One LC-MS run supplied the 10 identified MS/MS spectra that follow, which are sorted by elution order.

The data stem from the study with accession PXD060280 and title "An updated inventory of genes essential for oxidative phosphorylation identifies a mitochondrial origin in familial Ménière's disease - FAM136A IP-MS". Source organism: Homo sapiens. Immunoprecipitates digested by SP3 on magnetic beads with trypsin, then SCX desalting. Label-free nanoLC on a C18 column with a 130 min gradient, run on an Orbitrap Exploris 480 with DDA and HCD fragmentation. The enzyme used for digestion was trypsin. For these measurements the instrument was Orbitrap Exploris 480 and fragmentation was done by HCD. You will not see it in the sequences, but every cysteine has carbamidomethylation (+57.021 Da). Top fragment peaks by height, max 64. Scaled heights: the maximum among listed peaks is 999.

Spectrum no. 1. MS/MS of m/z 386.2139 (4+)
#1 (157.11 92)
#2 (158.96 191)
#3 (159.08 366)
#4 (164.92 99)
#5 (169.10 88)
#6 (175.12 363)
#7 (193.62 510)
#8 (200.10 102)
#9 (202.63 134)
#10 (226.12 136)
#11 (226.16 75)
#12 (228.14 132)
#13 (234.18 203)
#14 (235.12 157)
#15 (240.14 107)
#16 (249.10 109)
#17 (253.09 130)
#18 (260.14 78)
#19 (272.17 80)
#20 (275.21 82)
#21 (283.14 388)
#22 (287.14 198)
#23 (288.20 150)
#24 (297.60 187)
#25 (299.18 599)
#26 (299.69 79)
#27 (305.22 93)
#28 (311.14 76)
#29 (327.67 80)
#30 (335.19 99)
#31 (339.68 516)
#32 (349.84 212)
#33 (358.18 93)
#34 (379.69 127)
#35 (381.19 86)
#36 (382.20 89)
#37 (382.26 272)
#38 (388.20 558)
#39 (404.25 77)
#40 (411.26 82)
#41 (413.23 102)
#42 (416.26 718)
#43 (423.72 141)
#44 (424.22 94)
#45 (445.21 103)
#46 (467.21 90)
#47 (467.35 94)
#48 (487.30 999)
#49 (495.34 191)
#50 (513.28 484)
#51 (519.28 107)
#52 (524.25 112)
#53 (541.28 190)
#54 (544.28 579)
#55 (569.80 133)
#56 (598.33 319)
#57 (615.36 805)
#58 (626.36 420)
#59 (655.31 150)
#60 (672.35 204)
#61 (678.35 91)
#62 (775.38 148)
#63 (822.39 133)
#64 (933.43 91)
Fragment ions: y2 +KK at 275.21; y3 +E at 404.25; y3(2+) at 202.63; y4 +D at 519.28; y4(2+) at 260.14; y7 +TSD at 822.39; y9(2+) +PQ at 524.25; y9(3+) at 349.84; b3 +RPK at 382.26; b4 +L at 495.34; b7(2+) +PQT at 411.26; b10(2+) +SDD at 569.80; y3-H2O(2+) at 193.62; y8-NH3(2+) at 467.21; a4 at 467.35
ID: RPKLPQTSDDEKK (99%)
Modifications: none | Calculated mass: 1540.8209 Da | Precursor error: +3.6 ppm | Bonds covered: 7 of 12 | Stretches of unproven order: R1-K3, P5-Q6, S8-D9

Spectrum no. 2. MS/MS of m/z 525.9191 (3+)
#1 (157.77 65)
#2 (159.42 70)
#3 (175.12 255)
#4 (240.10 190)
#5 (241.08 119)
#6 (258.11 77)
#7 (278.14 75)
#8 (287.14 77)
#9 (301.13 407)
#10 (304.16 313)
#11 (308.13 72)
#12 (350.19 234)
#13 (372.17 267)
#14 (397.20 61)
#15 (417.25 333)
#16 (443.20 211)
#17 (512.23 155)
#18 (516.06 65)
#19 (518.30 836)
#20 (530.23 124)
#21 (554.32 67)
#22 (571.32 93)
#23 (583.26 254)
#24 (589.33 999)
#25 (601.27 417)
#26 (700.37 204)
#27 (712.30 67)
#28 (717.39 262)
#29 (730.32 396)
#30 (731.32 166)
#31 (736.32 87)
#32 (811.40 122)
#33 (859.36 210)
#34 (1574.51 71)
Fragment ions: y1 +R at 175.12; y2 +E at 304.16; y3 +I at 417.25; y4 +T at 518.30; y5 +A at 589.33; y6 +Q at 717.39; b2 +YH at 301.13; b3 +A at 372.17; b4 +A at 443.20; b5 +S at 530.23; b6 +A at 601.27; b7 +E at 730.32; b8 +E at 859.36; y5-H2O at 571.32; y6-NH3 at 700.37; y6-H2O(2+) at 350.19; b5-H2O at 512.23; b6-H2O at 583.26; b7-H2O at 712.30; internal EQ-H2O at 240.10; internal EQ at 258.11
ID: YHAASAEEQATIER (99%)
Modifications: none | Calculated mass: 1574.7325 Da | Precursor error: +1.9 ppm | Bonds covered: 12 of 13 | Stretches of unproven order: Y1-H2

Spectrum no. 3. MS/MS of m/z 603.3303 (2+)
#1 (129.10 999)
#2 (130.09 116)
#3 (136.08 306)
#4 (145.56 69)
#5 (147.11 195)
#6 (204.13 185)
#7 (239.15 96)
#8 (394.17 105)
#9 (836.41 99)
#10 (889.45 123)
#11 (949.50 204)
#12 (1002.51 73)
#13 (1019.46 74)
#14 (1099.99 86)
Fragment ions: y1 +K at 147.11; y2 +G at 204.13; y7 at 836.41; y8 +I at 949.50; b7 at 889.45; b8 +I at 1002.51; y1-H2O at 129.10; y1-NH3 at 130.09; b2-H2O at 239.15
ID: KQIEEFNIGK (99%)
Modifications: none | Calculated mass: 1204.6452 Da | Precursor error: +0.7 ppm | Bonds covered: 5 of 9 | Stretches of unproven order: K1-Q2, E4-N7

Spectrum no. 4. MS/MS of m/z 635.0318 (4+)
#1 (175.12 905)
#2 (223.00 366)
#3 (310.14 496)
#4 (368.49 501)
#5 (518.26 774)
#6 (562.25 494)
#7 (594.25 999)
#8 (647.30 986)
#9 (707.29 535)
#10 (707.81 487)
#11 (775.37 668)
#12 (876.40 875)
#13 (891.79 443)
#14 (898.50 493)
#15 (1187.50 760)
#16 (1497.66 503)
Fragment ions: y1 +R at 175.12; y4 +DID at 518.26; y5 +E at 647.30; y6 +Q at 775.37; y7 +T at 876.40; b10 at 1187.50; b10(2+) at 594.25; b12(2+) +PE at 707.29
ID: RHLANM[+15.9949]M[+15.9949]GEDPETFTQEDIDR (90%)
Modifications: oxidation on M6 and oxidation on M7 | Calculated mass: 2536.0959 Da | Precursor error: +0.9 ppm | Bonds covered: 7 of 20 | Stretches of unproven order: R1-D10, P11-E12, T13-F14, D18-D20

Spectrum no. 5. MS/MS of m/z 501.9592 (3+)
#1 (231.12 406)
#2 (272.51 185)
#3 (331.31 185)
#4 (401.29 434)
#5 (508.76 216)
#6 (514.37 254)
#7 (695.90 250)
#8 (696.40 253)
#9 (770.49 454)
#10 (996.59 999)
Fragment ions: y3 +LLR at 401.29; y4 +L at 514.37; y7 +AAN at 770.49; y9 +PE at 996.59; y12(2+) +EKH at 695.90; y12(2+) isotope at 696.40
ID: IEKHPEAANLLLR (90%)
Modifications: none | Calculated mass: 1502.8569 Da | Precursor error: -0.8 ppm | Bonds covered: 5 of 12 | Stretches of unproven order: E2-H4, P5-E6, A7-N9, L11-R13

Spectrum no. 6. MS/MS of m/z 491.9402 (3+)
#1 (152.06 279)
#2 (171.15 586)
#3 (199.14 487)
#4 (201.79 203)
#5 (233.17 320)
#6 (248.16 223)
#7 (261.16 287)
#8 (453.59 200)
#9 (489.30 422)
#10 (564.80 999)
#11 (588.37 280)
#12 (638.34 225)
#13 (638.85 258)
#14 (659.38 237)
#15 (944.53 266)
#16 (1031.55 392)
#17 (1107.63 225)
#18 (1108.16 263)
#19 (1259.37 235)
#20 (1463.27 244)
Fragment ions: y5 at 659.38; y8 +GEV at 944.53; y9 +S at 1031.55; y10(2+) +P at 564.80; y11(2+) +F at 638.34; b2 +VV at 199.14; a2 at 171.15; y11(2+) isotope at 638.85
ID: VVFPSGEVVEQKR (90%)
Modifications: none | Calculated mass: 1472.7987 Da | Precursor error: +0.0 ppm | Bonds covered: 5 of 12 | Stretches of unproven order: G6-V8, V9-R13

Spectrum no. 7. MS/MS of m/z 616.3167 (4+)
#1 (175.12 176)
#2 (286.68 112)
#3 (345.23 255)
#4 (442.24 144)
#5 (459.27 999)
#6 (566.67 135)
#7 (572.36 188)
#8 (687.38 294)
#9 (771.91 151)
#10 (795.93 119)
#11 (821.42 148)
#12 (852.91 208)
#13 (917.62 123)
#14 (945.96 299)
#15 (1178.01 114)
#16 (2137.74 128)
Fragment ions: y1 +R at 175.12; y3 +GL at 345.23; y4 +N at 459.27; y5 +I at 572.36; y5(2+) at 286.68; y6 +D at 687.38; b16(2+) at 945.96; y4-NH3 at 442.24; prec(3+) at 821.42
ID: IKFEM[+15.9949]EQNLRQGVDADINGLR (90%)
Modifications: oxidation on M5 | Calculated mass: 2461.2384 Da | Precursor error: -0.3 ppm | Bonds covered: 5 of 20 | Stretches of unproven order: I1-A15, G19-L20

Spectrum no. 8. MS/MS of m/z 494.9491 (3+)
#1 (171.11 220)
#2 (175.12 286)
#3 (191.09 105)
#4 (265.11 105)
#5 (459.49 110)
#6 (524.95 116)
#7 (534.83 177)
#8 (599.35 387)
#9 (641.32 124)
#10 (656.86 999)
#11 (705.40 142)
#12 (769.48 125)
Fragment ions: y1 +R at 175.12; y6 at 769.48; y9(2+) +SVL at 534.83; y10(2+) +E at 599.35; y11(2+) +D at 656.86; b2 +AV at 171.11
ID: AVDESVLLLRPDR (90%)
Modifications: none | Calculated mass: 1481.8202 Da | Precursor error: +3.6 ppm | Bonds covered: 5 of 12 | Stretches of unproven order: A1-V2, S5-L7, L8-D12

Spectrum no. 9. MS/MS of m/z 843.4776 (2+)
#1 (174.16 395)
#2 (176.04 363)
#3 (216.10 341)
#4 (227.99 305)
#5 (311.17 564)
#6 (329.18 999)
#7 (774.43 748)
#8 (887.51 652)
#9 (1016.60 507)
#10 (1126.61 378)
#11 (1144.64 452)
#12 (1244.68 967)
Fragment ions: y7 at 774.43; y8 +L at 887.51; y11 +TQQ at 1244.68; b3 +ITN at 329.18; y10-NH3 at 1126.61; b3-H2O at 311.17
ID: ITNLTQQLEQASIVK (90%)
Modifications: none | Calculated mass: 1684.9359 Da | Precursor error: +2.8 ppm | Bonds covered: 4 of 14 | Stretches of unproven order: I1-N3, T5-Q7, E9-K15

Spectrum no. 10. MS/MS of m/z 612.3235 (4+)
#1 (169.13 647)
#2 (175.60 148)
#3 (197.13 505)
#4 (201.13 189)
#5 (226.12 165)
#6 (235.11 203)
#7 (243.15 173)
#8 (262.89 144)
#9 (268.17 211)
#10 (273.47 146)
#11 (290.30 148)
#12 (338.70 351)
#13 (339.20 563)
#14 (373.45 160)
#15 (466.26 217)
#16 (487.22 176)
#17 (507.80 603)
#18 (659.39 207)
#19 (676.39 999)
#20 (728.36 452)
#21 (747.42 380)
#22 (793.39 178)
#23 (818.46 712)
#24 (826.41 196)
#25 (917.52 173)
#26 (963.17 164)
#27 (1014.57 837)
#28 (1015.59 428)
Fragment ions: y4 at 466.26; y6 +PL at 676.39; y6(2+) at 338.70; y7 +A at 747.42; y8 +A at 818.46; y9 +V at 917.52; y10 +P at 1014.57; y10(2+) at 507.80; b2 +NK at 243.15; b6 at 728.36; b2-NH3 at 226.12; internal VP-CO at 169.13; internal VP at 197.13; internal SF at 235.11; internal PVA at 268.17; internal PVAA at 339.20
ID: NKEIQDLEESFVPVAAPLGHPR (90%)
Modifications: none | Calculated mass: 2445.2652 Da | Precursor error: -0.1 ppm | Bonds covered: 8 of 21 | Stretches of unproven order: N1-K2, E3-D6, L7-V12, P17-L18, G19-R22